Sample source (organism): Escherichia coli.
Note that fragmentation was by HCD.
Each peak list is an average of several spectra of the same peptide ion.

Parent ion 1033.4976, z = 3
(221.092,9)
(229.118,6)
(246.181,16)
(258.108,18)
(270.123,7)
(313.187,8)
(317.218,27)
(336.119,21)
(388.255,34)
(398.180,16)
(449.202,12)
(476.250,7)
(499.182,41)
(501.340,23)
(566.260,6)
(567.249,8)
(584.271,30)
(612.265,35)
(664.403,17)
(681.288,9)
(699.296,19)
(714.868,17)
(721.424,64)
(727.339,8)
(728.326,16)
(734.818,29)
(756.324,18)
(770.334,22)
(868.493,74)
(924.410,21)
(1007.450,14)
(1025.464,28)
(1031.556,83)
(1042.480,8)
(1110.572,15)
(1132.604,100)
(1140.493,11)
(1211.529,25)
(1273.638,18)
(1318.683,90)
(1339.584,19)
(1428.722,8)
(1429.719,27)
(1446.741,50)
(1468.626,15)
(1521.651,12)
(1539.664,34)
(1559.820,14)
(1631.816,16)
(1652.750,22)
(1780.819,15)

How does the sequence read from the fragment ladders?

Charge 3+ and m/z 1033.4976 put the neutral mass of the precursor at 3097.471 Da.

The y series is read from the C-terminus and starts from water plus a proton (19.018):
y2 246.181: +227.163 = a gap that could be K + V
y3 317.218: +71.037 = A
y4 388.255: +71.037 = A
y5 501.340: +113.085 = L/I
y6 664.403: +163.063 = Y
y7 721.424: +57.021 = G
y8 868.493: +147.069 = F
y9 1031.556: +163.063 = Y
y10 1132.604: +101.048 = T
y11 1318.683: +186.079 = W
y12 1446.741: +128.058 = Q
y13 1559.820: +113.079 = L/I
Subtract the last y ion from the whole peptide (MH+): 1538.66 = residues not identified by this step

In the b series, reading runs from the N-terminus and begins at a proton (1.007):
b2 221.092: +220.085 = a gap that could be G + Y
b4 499.182: +278.090 = a gap that could be D + Y, or F + M, or M + M(+15.99)
b5 612.265: +113.083 = L/I
b6 699.296: +87.031 = S
b7 756.324: +57.028 = G
b9 924.410: +168.086 = a gap that could be A + P
b10 1025.464: +101.054 = T
b11 1140.493: +115.029 = a gap consistent with D
b12 1211.529: +71.036 = A
b13 1339.584: +128.055 = Q
b14 1468.626: +129.042 = E
b15 1539.664: +71.038 = A
b16 1652.750: +113.086 = L/I

From these steps alone: {220.085}{278.090}LSG{168.086}T{115.029}AQEALQWTYFGYLAA{227.163}. Any L could be I.

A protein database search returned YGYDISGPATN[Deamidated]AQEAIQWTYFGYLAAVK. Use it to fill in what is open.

220.085 = YG (calculated 220.085)
278.090 = YD (calculated 278.090)
168.086 = PA (calculated 168.090)
115.029 = N[Deamidated] (calculated 115.027)
227.163 = VK (calculated 227.163)
Its calculated mass is 3097.471 Da, and the precursor gives 3097.471.

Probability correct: 0.98
Ions assigned:
y2 246.18
y3 317.22
y4 388.26
y5 501.34
y6 664.40
y7 721.42
y8 868.49
y9 1031.56
y10 1132.60
y11 1318.68
y12 1446.74
y13 1559.82
b2 221.09
b4 499.18
b5 612.27
b6 699.30
b7 756.32
b9 924.41
b10 1025.46
b11 1140.49
b12 1211.53
b13 1339.58
b14 1468.63
b15 1539.66
b16 1652.75
y12-H2O 1428.72
y12-NH3 1429.72
y12-H2O++ 714.87
b6-H2O 681.29
b10-H2O 1007.45
b15-H2O 1521.65
a5 584.27
a7 728.33
internal DI 229.12
internal QE 258.11
internal AIQ 313.19
internal GYD 336.12
internal GYDI 449.20